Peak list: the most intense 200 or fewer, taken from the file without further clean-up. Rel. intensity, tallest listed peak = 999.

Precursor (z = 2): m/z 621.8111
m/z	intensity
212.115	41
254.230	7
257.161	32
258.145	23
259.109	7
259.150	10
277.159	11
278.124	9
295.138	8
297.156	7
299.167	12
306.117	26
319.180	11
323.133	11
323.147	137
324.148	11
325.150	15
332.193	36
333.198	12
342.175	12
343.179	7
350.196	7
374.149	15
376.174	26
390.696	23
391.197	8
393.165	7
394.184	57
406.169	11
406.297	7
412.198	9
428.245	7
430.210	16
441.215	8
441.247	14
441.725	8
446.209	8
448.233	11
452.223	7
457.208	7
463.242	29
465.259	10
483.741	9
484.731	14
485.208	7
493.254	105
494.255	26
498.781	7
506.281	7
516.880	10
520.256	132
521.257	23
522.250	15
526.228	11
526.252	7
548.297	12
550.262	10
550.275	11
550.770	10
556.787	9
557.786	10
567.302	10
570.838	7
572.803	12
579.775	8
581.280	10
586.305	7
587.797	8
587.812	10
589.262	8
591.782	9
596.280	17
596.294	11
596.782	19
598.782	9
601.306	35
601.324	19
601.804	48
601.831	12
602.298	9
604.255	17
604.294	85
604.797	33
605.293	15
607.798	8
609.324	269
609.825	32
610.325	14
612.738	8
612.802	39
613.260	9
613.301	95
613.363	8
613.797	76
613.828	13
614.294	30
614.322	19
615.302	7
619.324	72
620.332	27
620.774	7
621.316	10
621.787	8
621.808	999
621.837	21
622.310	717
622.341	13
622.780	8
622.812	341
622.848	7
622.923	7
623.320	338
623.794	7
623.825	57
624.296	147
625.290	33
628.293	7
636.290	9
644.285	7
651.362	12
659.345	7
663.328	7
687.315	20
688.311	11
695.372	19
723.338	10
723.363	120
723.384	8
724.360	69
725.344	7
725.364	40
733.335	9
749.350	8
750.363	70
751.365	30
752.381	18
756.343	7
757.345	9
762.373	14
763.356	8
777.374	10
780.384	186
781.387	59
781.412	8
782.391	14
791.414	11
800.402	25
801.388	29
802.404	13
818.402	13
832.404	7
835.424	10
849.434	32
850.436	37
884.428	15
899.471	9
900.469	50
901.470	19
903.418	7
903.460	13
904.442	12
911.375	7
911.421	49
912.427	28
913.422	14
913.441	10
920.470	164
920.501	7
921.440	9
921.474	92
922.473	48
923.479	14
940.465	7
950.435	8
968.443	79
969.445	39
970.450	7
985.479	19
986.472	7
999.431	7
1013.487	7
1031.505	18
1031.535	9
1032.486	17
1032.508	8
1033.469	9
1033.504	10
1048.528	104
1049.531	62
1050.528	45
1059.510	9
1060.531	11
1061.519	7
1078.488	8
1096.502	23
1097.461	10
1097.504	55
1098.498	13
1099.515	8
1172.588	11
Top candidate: H[+57.0215]QAVMVGMGQK
Estimated probability: 75%
Other possibilities: [+57.0215]-HQAVMVGMGQK (confidence 10%)
These differ only in where the modification sits.
Precursor neutral mass: 1241.608 Da
Labelled peaks under the best match: 332.193 [y(3)], 463.242 [y(4)], 520.256 [y(5)], 619.324 [y(6)], 750.363 [y(7)], 849.434 [y(8)], 920.470 [y(9)], 1048.528 [y(10)], 323.147 [b(2)], 394.184 [b(3)], 493.254 [b(4)], 624.296 [b(5)], 723.363 [b(6)], 780.384 [b(7)], 390.696 [b(7)^2+], 911.421 [b(8)], 968.443 [b(9)], 484.731 [b(9)^2+], 1096.502 [b(10)], 257.161 [y(2)-H2O], 258.145 [y(2)-NH3], 446.209 [y(4)-NH3], 602.298 [y(6)-NH3], 733.335 [y(7)-NH3], 832.404 [y(8)-NH3], 452.223 [y(9)-NH3^2+], 1031.505 [y(10)-NH3], 306.117 [b(2)-NH3], 376.174 [b(3)-H2O], 762.373 [b(7)-H2O], 763.356 [b(7)-NH3], 950.435 [b(9)-H2O], 1078.488 [b(10)-H2O], 465.259 [a(4)], 695.372 [a(6)], 612.802 [prec-H2O^2+], 613.301 [prec-NH3^2+], 621.808 [prec^2+], 374.149 [internal GMGQ], 430.210 [internal QAVM], 259.150 [y(2)-NH3 iso1], 324.148 [b(2) iso1], 333.198 [y(3) iso1], 391.197 [b(7)^2+ iso1], 494.255 [b(4) iso1], 521.257 [y(5) iso1], 613.797 [prec-NH3^2+ iso1], 614.294 [prec-NH3^2+ iso2], 620.332 [y(6) iso1], 622.310 [prec^2+ iso1], 622.812 [prec^2+ iso2], 724.360 [b(6) iso1], 725.364 [b(6) iso2], 751.365 [y(7) iso1], 781.387 [b(7) iso1], 782.391 [b(7) iso2], 912.427 [b(8) iso1], 913.422 [b(8) iso2], 921.474 [y(9) iso1], 922.473 [y(9) iso2], 923.479 [y(9) iso3], 969.445 [b(9) iso1], 970.450 [b(9) iso2], 1032.508 [y(10)-NH3 iso1], 1033.504 [y(10)-NH3 iso2], 1049.531 [y(10) iso1], 1050.528 [y(10) iso2]

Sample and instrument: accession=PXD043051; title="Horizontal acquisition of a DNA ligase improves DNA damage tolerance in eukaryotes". The sample comes from Adineta vaga. Sample conditions: material: whole animal soluble protein extract. Protein digestion was performed with trypsin. The measurements were made on timsTOF Pro.